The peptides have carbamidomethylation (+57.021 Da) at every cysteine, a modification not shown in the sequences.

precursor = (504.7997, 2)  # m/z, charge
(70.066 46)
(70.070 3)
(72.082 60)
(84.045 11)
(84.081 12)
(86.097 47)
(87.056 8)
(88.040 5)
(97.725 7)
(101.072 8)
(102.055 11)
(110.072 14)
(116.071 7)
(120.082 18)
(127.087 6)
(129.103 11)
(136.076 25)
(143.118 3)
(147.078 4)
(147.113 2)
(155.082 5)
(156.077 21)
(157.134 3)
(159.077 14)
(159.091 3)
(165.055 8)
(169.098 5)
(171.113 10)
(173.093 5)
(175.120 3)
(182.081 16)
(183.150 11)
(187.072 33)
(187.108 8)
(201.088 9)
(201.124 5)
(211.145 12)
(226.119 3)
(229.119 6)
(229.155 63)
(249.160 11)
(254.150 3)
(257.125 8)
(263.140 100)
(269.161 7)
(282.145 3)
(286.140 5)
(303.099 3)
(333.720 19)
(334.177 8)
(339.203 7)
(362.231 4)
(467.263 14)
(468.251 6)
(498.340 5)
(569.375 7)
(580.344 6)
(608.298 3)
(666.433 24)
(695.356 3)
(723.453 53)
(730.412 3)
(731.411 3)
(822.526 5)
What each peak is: 70.066 Imm-P, 72.082 Imm-V, 86.097 Imm-L/I, 88.040 a1, 127.087 internal GP-CO, 143.118 internal AV-CO, 155.082 internal GP, 159.077 a2, 169.098 internal PA, 171.113 internal AV, 187.072 b2, 211.145 y2-H2O, 226.119 internal GPA, 229.155 y2, 254.150 internal VGP, 286.140 b3, 333.720 y6(2+), 339.203 internal GPAI, 362.231 y7(2+), 498.340 y4, 569.375 y5, 666.433 y6, 723.453 y7, 822.526 y8
Putative IDs:
#1 DAVGPAIRPL, probability 99%
Share of listed intensity explained: 52%
Bond coverage: 6 of 9
Measured neutral mass: 1007.585 Da
Peptide ends: one end was not made by the enzyme

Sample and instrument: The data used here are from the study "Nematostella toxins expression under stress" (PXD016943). Derived from Nematostella vectensis. The study asks how abiotic stress affects venom (toxin) production in the sea anemone Nematostella vectensis from populations along a latitudinal cline. For proteomics, female polyps from a Massachusetts and a North Carolina population were exposed to a combined stress (heat, salinity, UV) or kept at control conditions, and their proteomes were compared by label-free quantification, with control and stress samples run in pairs and technical triplicates. Sample details: material: whole polyps (3 females pooled); strain: North Carolina population; treatment: control (20 °C, normal conditions). Protease for the digest: trypsin. How were the spectra acquired? On Q Exactive, using HCD.